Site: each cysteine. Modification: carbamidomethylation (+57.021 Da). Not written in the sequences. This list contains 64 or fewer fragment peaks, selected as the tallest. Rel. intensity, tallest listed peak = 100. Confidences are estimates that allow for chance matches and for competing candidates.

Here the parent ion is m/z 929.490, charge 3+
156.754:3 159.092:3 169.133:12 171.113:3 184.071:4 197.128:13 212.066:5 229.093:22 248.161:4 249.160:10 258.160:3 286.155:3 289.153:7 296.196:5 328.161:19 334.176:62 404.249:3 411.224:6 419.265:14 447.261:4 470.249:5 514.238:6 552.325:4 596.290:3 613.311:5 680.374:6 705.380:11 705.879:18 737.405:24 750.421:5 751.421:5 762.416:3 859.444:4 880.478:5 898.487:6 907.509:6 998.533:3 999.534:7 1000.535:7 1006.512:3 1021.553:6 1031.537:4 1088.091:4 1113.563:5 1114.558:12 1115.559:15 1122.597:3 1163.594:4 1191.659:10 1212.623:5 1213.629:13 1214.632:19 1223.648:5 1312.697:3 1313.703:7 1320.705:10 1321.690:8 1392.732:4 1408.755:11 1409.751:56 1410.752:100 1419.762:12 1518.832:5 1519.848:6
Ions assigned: y4 (470.249); y7 +PGI (737.405); y9 +GL (907.509); y10 +N (1021.553); y12 +GL (1191.659); y13 +E (1320.705); y14 +V (1419.762); y15 +V (1518.832); y18 2+ +AGL (880.478); b2 +NN (229.093); b3 +V (328.161); b4 +W (514.238); b5 +V (613.311); y15-NH3 2+ (751.421); b2-NH3 (212.066); b5-NH3 (596.290); imm W (159.092); y15 isotope (1519.848)
Assignment: NNVWVLGEDAGLVVEGLNGLPGIHSAR - 99%
Modifications: none; Elemental formula: C123H196N36O38; Calculated mass: 2785.4511 Da; Share of listed intensity explained: 24%; Species: Bdellovibrio bacteriovorus

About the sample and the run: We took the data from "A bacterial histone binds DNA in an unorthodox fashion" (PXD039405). The sample: organism: Bdellovibrio bacteriovorus; material: cells; extract: whole cell extract; method: Q Exactive, HCD, 120 min gradient. Enzymatic digestion was performed using trypsin. Acquired with HCD fragmentation.